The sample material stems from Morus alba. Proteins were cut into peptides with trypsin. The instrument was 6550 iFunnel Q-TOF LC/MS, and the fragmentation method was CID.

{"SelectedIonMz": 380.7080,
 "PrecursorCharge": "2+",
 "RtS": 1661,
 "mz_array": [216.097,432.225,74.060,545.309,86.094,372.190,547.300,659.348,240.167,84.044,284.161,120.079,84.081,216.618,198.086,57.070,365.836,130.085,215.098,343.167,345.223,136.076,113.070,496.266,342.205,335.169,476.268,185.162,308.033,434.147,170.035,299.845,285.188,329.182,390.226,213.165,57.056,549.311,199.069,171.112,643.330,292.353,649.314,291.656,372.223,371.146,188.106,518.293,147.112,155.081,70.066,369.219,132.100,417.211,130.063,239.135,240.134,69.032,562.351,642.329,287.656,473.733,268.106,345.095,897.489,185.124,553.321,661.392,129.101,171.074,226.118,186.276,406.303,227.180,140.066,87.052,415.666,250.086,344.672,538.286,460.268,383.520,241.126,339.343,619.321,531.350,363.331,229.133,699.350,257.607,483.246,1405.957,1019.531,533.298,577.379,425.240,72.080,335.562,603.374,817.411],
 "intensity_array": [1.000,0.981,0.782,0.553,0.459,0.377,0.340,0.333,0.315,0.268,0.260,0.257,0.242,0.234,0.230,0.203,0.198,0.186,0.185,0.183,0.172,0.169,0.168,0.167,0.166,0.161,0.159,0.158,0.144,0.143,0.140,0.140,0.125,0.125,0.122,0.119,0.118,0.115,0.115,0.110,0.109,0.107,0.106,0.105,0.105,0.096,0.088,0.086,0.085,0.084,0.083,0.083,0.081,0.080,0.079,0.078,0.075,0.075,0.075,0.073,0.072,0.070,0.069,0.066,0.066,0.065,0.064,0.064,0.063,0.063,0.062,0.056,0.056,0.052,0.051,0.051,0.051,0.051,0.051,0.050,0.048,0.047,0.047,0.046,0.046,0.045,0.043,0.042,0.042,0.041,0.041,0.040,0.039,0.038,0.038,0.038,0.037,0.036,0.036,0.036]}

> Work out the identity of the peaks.
Imm-P 70.07
a1 74.06
Imm-K-NH3 84.08
Imm-L/I 86.09
y1-H2O 129.10
y1-NH3 130.09
y1 147.11
int(PG) 155.08
a2 188.11
b2-H2O 198.09
b2-NH3 199.07
b2 216.10
y4^2 216.62
b3 329.18
y3 335.17
p-NH3^2 372.19
y4 432.23
y5 545.31
y6-NH3 642.33
y6 659.35

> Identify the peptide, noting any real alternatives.
* TNIPGMK [fairly confident, 90%]

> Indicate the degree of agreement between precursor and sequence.
Theory gives m/z 380.7047; the error is then +8.6 ppm.

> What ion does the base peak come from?
That peak, m/z 216.097, is b2: the first 2 residues (TN), charge 1+.